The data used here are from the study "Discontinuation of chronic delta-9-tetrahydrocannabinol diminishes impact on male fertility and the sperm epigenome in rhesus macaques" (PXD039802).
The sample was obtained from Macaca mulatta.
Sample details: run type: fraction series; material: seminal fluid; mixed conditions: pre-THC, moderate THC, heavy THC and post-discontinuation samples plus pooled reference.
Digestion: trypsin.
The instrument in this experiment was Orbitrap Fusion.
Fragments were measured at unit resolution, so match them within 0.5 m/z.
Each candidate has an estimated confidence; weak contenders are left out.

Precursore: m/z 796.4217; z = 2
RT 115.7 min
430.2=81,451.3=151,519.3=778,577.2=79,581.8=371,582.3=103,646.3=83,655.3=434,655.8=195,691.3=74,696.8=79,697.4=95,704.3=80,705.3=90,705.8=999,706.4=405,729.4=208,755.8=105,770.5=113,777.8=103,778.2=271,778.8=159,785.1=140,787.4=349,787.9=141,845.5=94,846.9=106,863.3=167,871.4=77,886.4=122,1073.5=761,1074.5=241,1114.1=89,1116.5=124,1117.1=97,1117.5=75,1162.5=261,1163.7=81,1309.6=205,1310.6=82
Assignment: [TMTpro]-TIPIDGNFFTY
Confidence in the match: confident
Modifications: a TMTpro tag on the N-terminus
Molecular formula: C70[13C]7H111N13[15N]2O21
Calculated monoisotopic mass: 1590.8254 Da
Mass error: +2.1 ppm
Intensity explained: 41%
Cleavages seen: 6 of 10
Observed mass: 1590.829 Da
Stretches of unproven order: T1-I2, P3-I4, D5-G6, T10-Y11
Annotated peaks:
- y3, 430.2
- y4, 577.2
- y5, 691.3
- y7, 863.3
- y9, 1073.5
- b2, 519.3
- b4, 729.4
- b8, 1162.5
- b9, 1309.6
- prec-H2O 2+, 787.4
- y9 isotope, 1074.5
- b8 isotope, 1163.7
- b9 isotope, 1310.6